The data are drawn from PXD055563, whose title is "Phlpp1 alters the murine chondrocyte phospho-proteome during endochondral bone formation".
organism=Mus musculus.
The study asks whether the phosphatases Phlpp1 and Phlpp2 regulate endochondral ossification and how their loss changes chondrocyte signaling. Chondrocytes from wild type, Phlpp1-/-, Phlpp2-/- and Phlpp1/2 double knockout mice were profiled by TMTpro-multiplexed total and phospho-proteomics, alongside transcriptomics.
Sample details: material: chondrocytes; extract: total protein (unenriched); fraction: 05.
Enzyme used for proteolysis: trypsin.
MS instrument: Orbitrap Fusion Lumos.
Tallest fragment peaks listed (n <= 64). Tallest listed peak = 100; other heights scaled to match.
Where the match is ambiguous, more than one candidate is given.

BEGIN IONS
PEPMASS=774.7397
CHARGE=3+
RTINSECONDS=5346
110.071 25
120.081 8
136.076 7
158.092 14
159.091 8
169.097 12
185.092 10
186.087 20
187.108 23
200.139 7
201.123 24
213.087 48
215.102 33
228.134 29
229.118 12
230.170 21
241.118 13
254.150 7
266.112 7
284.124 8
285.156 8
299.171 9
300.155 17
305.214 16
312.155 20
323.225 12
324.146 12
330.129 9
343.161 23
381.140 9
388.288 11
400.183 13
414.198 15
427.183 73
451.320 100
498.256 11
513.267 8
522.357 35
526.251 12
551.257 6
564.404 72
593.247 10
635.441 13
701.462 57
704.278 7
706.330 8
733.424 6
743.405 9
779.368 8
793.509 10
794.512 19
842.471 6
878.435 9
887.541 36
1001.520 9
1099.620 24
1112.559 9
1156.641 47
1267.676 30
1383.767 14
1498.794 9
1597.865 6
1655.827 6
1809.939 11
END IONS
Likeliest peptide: VDINAPDVDVQGPDWHLK[+304.2071] (confidence 99%)
Theoretical neutral mass: 2321.1977 Da
Intensity explained: 75%
Bonds covered: 11 of 17
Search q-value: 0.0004
Order not fixed by the main ion series: V1-D2, I3-A5, P6-D7, V10-Q11, P13-D14
Ion assignments:
451.320  y1
427.183  internal PDVD
564.404  y2
701.462  y3
213.087  internal PD
1156.641  y7
887.541  y4
215.102  b2
1267.676  y8-17
228.134  internal IN
110.071  Imm-H
1099.620  y6
201.123  internal DI-28
343.161  internal DIN
187.108  a2
186.087  internal NA
312.155  internal PDV
305.214  whole tag
414.198  internal DINA
1383.767  y9
158.092  internal NA-28
400.183  internal DVQG
229.118  internal DI
324.146  internal WH
169.097  internal AP
526.251  internal PDVDV
1809.939  y13
185.092  internal PD-28
1498.794  y10
330.129  internal DVD
299.171  internal INA
513.267  b5
285.156  internal VQG
284.124  internal APD
159.091  Imm-W
200.139  internal IN-28
1597.865  y11